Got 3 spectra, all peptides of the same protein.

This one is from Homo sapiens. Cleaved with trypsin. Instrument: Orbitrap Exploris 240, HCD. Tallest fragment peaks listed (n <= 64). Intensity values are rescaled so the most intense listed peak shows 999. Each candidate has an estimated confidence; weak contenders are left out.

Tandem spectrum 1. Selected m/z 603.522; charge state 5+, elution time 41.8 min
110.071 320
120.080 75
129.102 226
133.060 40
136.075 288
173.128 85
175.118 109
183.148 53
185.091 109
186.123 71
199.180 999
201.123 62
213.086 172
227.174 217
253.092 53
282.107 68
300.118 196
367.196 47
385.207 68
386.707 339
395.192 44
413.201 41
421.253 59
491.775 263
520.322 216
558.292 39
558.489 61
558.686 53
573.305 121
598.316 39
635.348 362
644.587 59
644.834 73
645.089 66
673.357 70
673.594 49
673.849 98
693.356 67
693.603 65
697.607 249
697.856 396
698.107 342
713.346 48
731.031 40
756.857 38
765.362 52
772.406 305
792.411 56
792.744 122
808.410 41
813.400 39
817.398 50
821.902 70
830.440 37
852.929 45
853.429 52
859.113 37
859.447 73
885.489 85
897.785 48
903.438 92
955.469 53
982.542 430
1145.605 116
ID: LIPDSIGKDIEKAC[+57.0215]QSIYPLHDVFVR
Probability: 99%
What each peak is:
110.071 320 immonium H
120.080 75 immonium F
129.102 226 unknown
133.060 40 unknown
136.075 288 immonium Y
173.128 85 int. SI-CO
175.118 109 y1
183.148 53 unknown
185.091 109 int. PD-CO
186.123 71 int. GK
199.180 999 a2
201.123 62 int. SI
213.086 172 int. PD
227.174 217 b2
253.092 53 int. HD
282.107 68 int. PDS-H2O
300.118 196 int. PDS
367.196 47 unknown
385.207 68 unknown
386.707 339 y6²⁺
395.192 44 unknown
413.201 41 int. IPDS
421.253 59 y3
491.775 263 y8²⁺
520.322 216 y4
558.292 39 unknown
558.489 61 unknown
558.686 53 unknown
573.305 121 y9²⁺
598.316 39 int. PDSIGK
635.348 362 y5
644.587 59 unknown
644.834 73 unknown
645.089 66 unknown
673.357 70 y11²⁺
673.594 49 unknown
673.849 98 unknown
693.356 67 unknown
693.603 65 unknown
697.607 249 unknown
697.856 396 unknown
698.107 342 unknown
713.346 48 unknown
731.031 40 unknown
756.857 38 unknown
765.362 52 unknown
772.406 305 y6
792.411 56 y20³⁺
792.744 122 y20³⁺+i
808.410 41 y13-H2O²⁺
813.400 39 unknown
817.398 50 unknown
821.902 70 unknown
830.440 37 unknown
852.929 45 y14²⁺
853.429 52 y14²⁺+i
859.113 37 y22³⁺
859.447 73 y22³⁺+i
885.489 85 y7
897.785 48 unknown
903.438 92 unknown
955.469 53 unknown
982.542 430 y8
1145.605 116 y9

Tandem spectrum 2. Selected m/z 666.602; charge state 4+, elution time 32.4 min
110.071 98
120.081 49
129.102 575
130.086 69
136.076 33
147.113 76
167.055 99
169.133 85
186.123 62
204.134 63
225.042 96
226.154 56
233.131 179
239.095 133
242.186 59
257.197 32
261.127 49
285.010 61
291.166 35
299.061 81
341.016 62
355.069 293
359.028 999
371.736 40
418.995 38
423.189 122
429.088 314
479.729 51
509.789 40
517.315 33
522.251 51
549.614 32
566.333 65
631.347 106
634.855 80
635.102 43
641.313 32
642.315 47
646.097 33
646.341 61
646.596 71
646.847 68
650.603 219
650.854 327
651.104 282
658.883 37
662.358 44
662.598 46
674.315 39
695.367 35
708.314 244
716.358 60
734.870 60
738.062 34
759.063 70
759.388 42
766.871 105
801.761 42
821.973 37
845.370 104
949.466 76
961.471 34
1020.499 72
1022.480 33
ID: M[+15.9949]LKKPKFELGKLM[+15.9949]ELHGEGSSSGK
Probability: 99%
What each peak is:
110.071 98 immonium H
120.081 49 immonium F
129.102 575 y1-H2O
130.086 69 y1-NH3
136.076 33 unknown
147.113 76 y1
167.055 99 unknown
169.133 85 unknown
186.123 62 y2-H2O
204.134 63 y2
225.042 96 unknown
226.154 56 unknown
233.131 179 a2
239.095 133 unknown
242.186 59 unknown
257.197 32 unknown
261.127 49 b2
285.010 61 unknown
291.166 35 y3
299.061 81 unknown
341.016 62 unknown
355.069 293 unknown
359.028 999 unknown
371.736 40 b6²⁺
418.995 38 unknown
423.189 122 y9²⁺
429.088 314 unknown
479.729 51 y10²⁺
509.789 40 b8²⁺
517.315 33 b4
522.251 51 y6
549.614 32 unknown
566.333 65 b9²⁺
631.347 106 unknown
634.855 80 unknown
635.102 43 unknown
641.313 32 y18³⁺
642.315 47 y13-CH4SO²⁺
646.097 33 unknown
646.341 61 unknown
646.596 71 unknown
646.847 68 unknown
650.603 219 p-CH4SO⁴⁺
650.854 327 p-CH4SO⁴⁺+i
651.104 282 p-CH4SO⁴⁺+2i
658.883 37 b11²⁺
662.358 44 unknown
662.598 46 unknown
674.315 39 y13²⁺
695.367 35 unknown
708.314 244 y8
716.358 60 y20³⁺
734.870 60 y15-CH4SO²⁺
738.062 34 unknown
759.063 70 y21³⁺
759.388 42 unknown
766.871 105 y15²⁺
801.761 42 y22³⁺
821.973 37 unknown
845.370 104 y9
949.466 76 unknown
961.471 34 y18²⁺
1020.499 72 unknown
1022.480 33 unknown

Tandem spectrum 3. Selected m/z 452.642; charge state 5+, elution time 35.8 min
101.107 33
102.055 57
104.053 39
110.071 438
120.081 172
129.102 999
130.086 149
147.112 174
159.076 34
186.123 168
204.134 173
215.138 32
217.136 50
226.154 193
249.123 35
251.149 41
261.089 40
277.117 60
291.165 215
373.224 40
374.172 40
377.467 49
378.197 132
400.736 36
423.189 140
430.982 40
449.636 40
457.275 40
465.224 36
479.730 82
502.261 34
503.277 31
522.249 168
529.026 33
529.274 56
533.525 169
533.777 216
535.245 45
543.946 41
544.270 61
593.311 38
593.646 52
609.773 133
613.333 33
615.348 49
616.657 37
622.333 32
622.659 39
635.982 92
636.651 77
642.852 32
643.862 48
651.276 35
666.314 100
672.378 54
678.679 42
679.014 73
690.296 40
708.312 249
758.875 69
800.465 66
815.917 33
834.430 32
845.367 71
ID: KPKFELGKLMELHGEGSSSGK
Probability: 99%
What each peak is:
101.107 33 a1
102.055 57 immonium E
104.053 39 immonium M
110.071 438 immonium H
120.081 172 immonium F
129.102 999 y1-H2O
130.086 149 y1-NH3
147.112 174 y1
159.076 34 unknown
186.123 168 y2-H2O
204.134 173 y2
215.138 32 unknown
217.136 50 unknown
226.154 193 b2
249.123 35 int. FE-CO
251.149 41 int. LH
261.089 40 int. ME
277.117 60 int. FE
291.165 215 y3
373.224 40 int. PKF
374.172 40 int. LME
377.467 49 unknown
378.197 132 y4
400.736 36 b7²⁺
423.189 140 y9²⁺
430.982 40 unknown
449.636 40 unknown
457.275 40 unknown
465.224 36 y5
479.730 82 y10²⁺
502.261 34 int. PKFE
503.277 31 unknown
522.249 168 y6
529.026 33 unknown
529.274 56 unknown
533.525 169 unknown
533.777 216 unknown
535.245 45 y11-H2O²⁺
543.946 41 y16³⁺
544.270 61 unknown
593.311 38 unknown
593.646 52 unknown
609.773 133 y12²⁺
613.333 33 b5-NH3
615.348 49 int. PKFEL
616.657 37 unknown
622.333 32 unknown
622.659 39 unknown
635.982 92 y18³⁺
636.651 77 unknown
642.852 32 b11-NH3²⁺
643.862 48 unknown
651.276 35 unknown
666.314 100 y13²⁺
672.378 54 unknown
678.679 42 y19³⁺
679.014 73 y19³⁺+i
690.296 40 y8-H2O
708.312 249 y8
758.875 69 y15²⁺
800.465 66 b7
815.917 33 unknown
834.430 32 unknown
845.367 71 y9

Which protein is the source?
Small ribosomal subunit protein eS1 (RPS3A, P61247).

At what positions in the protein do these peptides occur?
LIPDSIGKDIEKACQSIYPLHDVFVR (188-213), MLKKPKFELGKLMELHGEGSSSGK (217-240), KPKFELGKLMELHGEGSSSGK (220-240).

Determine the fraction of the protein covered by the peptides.
50 of 264 residues (19%).